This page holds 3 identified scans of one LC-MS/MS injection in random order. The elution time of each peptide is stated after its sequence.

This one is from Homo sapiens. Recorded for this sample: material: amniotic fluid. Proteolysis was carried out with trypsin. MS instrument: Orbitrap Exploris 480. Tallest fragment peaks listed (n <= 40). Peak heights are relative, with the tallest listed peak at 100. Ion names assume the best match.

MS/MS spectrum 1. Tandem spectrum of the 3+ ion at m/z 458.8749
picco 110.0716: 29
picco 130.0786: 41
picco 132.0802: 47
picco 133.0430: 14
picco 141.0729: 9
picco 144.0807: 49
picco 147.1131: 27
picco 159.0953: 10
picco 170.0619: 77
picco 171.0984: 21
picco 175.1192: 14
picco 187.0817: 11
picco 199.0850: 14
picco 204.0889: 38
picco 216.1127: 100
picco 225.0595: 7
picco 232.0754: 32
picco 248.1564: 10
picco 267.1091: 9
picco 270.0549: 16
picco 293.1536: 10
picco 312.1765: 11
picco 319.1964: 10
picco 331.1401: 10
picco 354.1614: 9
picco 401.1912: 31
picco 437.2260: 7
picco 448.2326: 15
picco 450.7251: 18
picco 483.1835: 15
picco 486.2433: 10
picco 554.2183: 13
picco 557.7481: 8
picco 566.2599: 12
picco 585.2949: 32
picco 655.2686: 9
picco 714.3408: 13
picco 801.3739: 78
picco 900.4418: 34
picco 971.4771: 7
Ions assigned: {"110.0716": "imm(H)", "133.0430": "imm(C(cam))", "147.1131": "y1", "216.1127": "a1", "232.0754": "internal C[+57.0215]A", "248.1564": "y2", "267.1091": "internal EH", "293.1536": "y5^2", "319.1964": "y3", "401.1912": "y7^2", "450.7251": "y8^2", "483.1835": "internal SEHE", "486.2433": "y9^2", "557.7481": "y10-NH3^2", "566.2599": "y10^2", "585.2949": "y5", "714.3408": "y6", "801.3739": "y7", "900.4418": "y8", "971.4771": "y9"}
Interpretation: [+57.0215]-WC[+57.0215]AVSEHEATK
Posterior probability: 90%
Could also be: none found
Elution time: 9.6 minutes

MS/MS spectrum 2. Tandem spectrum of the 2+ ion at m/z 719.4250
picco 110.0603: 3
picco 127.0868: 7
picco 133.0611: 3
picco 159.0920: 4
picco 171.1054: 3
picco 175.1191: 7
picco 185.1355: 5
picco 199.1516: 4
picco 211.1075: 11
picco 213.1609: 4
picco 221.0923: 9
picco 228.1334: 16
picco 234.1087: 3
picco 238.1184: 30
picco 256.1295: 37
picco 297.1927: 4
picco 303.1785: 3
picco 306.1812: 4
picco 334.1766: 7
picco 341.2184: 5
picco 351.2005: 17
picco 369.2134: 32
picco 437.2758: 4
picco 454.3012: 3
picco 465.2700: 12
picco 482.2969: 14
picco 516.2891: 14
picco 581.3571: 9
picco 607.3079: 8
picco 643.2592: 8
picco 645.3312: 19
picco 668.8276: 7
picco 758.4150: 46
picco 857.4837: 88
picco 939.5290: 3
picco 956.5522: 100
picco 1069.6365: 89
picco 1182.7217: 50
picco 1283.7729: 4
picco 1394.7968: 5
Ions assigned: {"127.0868": "a1", "175.1191": "y1", "213.1609": "internal IV", "228.1334": "a2", "238.1184": "b2-H2O", "256.1295": "b2", "303.1785": "y2", "341.2184": "a3", "351.2005": "b3-H2O", "369.2134": "b3", "454.3012": "a4", "465.2700": "b4-NH3", "482.2969": "b4", "516.2891": "y4", "645.3312": "y5", "758.4150": "y6", "857.4837": "y7", "939.5290": "y8-NH3", "956.5522": "y8", "1069.6365": "y9", "1182.7217": "y10", "1283.7729": "y11"}
Interpretation: [+26.0157]-QTIIVVLENVQR
Posterior probability: 90%
Could also be: none found
Elution time: 37.2 minutes

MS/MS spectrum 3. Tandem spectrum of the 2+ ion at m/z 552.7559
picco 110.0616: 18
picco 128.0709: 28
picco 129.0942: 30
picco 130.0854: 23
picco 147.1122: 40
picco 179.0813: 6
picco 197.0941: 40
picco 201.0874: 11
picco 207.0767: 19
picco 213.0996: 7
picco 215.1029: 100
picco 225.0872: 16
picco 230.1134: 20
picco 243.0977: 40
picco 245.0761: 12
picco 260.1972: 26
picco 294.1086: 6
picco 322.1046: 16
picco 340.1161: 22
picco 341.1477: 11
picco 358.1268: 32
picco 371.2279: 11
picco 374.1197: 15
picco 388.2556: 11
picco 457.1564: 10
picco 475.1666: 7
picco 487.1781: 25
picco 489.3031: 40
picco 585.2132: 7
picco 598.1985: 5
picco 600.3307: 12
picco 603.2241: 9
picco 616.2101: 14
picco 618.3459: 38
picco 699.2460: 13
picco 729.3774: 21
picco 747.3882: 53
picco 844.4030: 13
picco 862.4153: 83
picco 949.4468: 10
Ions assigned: {"128.0709": "a1", "130.0854": "y1-NH3", "147.1122": "y1", "215.1029": "a2", "225.0872": "b2-H2O", "230.1134": "internal TQ", "243.0977": "b2", "245.0761": "internal DE", "260.1972": "y2", "340.1161": "b3-H2O", "358.1268": "b3", "371.2279": "y3-NH3", "374.1197": "internal DEE", "388.2556": "y3", "475.1666": "internal DEET", "489.3031": "y4", "598.1985": "b5-H2O", "600.3307": "y5-H2O", "616.2101": "b5", "618.3459": "y5", "699.2460": "b6-H2O", "729.3774": "y6-H2O", "747.3882": "y6", "844.4030": "y7-H2O", "862.4153": "y7", "949.4468": "y8"}
Interpretation: [+26.0157]-ESDEETQIK
Posterior probability: 90%
Could also be: none found
Elution time: 9.4 minutes